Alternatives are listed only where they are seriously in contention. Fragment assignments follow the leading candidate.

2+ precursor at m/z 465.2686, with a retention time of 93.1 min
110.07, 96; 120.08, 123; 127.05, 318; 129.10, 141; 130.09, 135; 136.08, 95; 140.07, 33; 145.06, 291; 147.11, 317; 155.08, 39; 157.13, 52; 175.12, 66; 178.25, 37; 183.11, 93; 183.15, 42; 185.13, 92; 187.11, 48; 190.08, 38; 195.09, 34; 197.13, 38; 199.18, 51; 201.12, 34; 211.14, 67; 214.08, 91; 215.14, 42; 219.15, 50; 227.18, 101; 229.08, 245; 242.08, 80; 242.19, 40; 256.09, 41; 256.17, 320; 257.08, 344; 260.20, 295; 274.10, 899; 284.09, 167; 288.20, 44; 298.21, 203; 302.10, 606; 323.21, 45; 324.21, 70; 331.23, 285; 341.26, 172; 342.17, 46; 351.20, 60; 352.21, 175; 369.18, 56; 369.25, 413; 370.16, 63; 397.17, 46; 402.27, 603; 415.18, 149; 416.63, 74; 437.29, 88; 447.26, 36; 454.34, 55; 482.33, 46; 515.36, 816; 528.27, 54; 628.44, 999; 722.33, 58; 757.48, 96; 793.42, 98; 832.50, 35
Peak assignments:
- 147.11: y1
- 260.20: y2
- 331.23: y3
- 402.27: y4
- 515.36: y5
- 628.44: y6
- 757.48: y7
- 302.10: b2
- 415.18: b3
- 528.27: b4
- 129.10: y1-H2O
- 130.09: y1-NH3
- 242.19: y2-H2O
- 284.09: b2-H2O
- 397.17: b3-H2O
- 145.06: a1
- 274.10: a2
- 157.13: internal-LA-CO
- 185.13: internal-LA
- 199.18: internal-LL-CO
- 227.18: internal-LL
- 256.17: internal-LAA
- 298.21: internal-LLA
- 369.25: internal-LLAA
Hits:
1. [Carbamidomethyl]-DELLAAIK (fair)
2. D[Carbamidomethyl]ELLAAIK (speculative)
The peaks do not settle the modification site.
Precursor neutral mass: 928.523 Da

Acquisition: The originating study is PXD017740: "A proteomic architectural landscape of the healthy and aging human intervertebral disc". The sample derives from Homo sapiens. Recorded for this sample: material: intervertebral disc; extract: 4M guanidine hydrochloride extract, tryptic peptides; fraction: high pH reversed-phase fraction 2. Enzyme used for proteolysis: trypsin. The fragmentation method was HCD, and the measurements were made on Orbitrap Fusion Lumos.